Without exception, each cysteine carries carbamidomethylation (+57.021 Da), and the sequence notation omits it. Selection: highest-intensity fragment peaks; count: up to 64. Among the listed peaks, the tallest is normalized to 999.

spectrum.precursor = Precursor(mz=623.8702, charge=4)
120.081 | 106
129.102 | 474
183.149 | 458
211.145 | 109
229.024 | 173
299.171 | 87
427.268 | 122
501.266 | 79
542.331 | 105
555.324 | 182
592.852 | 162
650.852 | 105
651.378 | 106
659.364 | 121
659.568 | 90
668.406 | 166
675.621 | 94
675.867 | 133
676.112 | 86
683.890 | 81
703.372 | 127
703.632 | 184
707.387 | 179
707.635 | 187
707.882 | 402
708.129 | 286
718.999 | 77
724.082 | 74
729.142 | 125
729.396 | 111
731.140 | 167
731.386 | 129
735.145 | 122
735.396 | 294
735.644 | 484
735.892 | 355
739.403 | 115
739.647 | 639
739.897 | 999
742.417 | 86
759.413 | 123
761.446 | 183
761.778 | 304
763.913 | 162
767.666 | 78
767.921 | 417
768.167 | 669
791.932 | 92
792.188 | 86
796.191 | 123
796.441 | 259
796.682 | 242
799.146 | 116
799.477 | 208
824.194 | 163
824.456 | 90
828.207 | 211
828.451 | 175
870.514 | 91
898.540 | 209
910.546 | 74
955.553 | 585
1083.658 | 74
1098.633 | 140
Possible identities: {"PILYRPVAVALDTKGPEIRTGLI": "90%"}
Chemical formula: C115H194N30O31
Calculated monoisotopic mass: 2491.4526 Da
Precursor mass error: -0.4 ppm
Intensity explained: 20%
Cleavages seen: 8 of 22
Source protein: Pyruvate kinase PKM (PKM, P14618)
Protein's organism: Homo sapiens
Neutral mass: 2491.452 Da
Ion assignments:
120.081 | 106 unknown
129.102 | 474 unknown
183.149 | 458 a2
211.145 | 109 b2
229.024 | 173 unknown
299.171 | 87 unknown
427.268 | 122 unknown
501.266 | 79 unknown
542.331 | 105 y10++
555.324 | 182 unknown
592.852 | 162 y11++
650.852 | 105 unknown
651.378 | 106 unknown
659.364 | 121 unknown
659.568 | 90 unknown
668.406 | 166 unknown
675.621 | 94 unknown
675.867 | 133 unknown
676.112 | 86 unknown
683.890 | 81 unknown
703.372 | 127 unknown
703.632 | 184 unknown
707.387 | 179 unknown
707.635 | 187 unknown
707.882 | 402 unknown
708.129 | 286 unknown
718.999 | 77 unknown
724.082 | 74 unknown
729.142 | 125 unknown
729.396 | 111 unknown
731.140 | 167 unknown
731.386 | 129 unknown
735.145 | 122 unknown
735.396 | 294 unknown
735.644 | 484 unknown
735.892 | 355 unknown
739.403 | 115 unknown
739.647 | 639 unknown
739.897 | 999 unknown
742.417 | 86 y14++
759.413 | 123 unknown
761.446 | 183 y21+++
761.778 | 304 y21+++ iso1
763.913 | 162 unknown
767.666 | 78 unknown
767.921 | 417 unknown
768.167 | 669 unknown
791.932 | 92 unknown
792.188 | 86 unknown
796.191 | 123 unknown
796.441 | 259 unknown
796.682 | 242 unknown
799.146 | 116 y22+++
799.477 | 208 y22+++ iso1
824.194 | 163 unknown
824.456 | 90 unknown
828.207 | 211 unknown
828.451 | 175 unknown
870.514 | 91 unknown
898.540 | 209 y8
910.546 | 74 b8
955.553 | 585 y9
1083.658 | 74 y10
1098.633 | 140 unknown

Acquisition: Source species: Homo sapiens. Sample details: material: frontal cortex; clinical group: Alzheimer's disease. The proteins were cleaved with Lys-N. Recorded with HCD fragmentation (instrument: Orbitrap Eclipse).